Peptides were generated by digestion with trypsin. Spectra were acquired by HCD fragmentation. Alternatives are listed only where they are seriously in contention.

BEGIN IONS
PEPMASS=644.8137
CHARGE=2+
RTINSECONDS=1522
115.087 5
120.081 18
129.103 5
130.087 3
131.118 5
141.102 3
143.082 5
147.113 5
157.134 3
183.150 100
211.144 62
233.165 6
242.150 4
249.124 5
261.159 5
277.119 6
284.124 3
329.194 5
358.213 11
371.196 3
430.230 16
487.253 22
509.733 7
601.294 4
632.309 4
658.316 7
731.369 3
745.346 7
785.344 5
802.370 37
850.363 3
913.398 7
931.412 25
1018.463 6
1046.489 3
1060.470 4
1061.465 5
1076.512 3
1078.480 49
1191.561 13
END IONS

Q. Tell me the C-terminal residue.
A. Lysine (K)

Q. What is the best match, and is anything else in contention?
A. PLFEGSGNGPGEK
ID confidence: 0.99

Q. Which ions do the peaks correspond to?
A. 120.081 F immonium | 129.103 y1-H2O | 130.087 y1-NH3 | 147.113 y1 | 183.150 a2 | 211.144 b2 | 233.165 internal LF-CO | 249.124 internal FE-CO | 261.159 internal LF | 277.119 internal FE | 284.124 internal PGE | 358.213 b3 | 430.230 y4 | 487.253 b4 | 601.294 y6 | 658.316 y7 | 745.346 y8 | 785.344 b8-NH3 | 802.370 b8 | 913.398 y10-H2O | 931.412 y10 | 1060.470 y11-H2O | 1078.480 y11 | 1191.561 y12

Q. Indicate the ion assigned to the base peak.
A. The signal at m/z 183.150 is annotated a2: the first 2 residues (PL), charge 1+, minus CO.

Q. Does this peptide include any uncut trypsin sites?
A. The peptide contains none.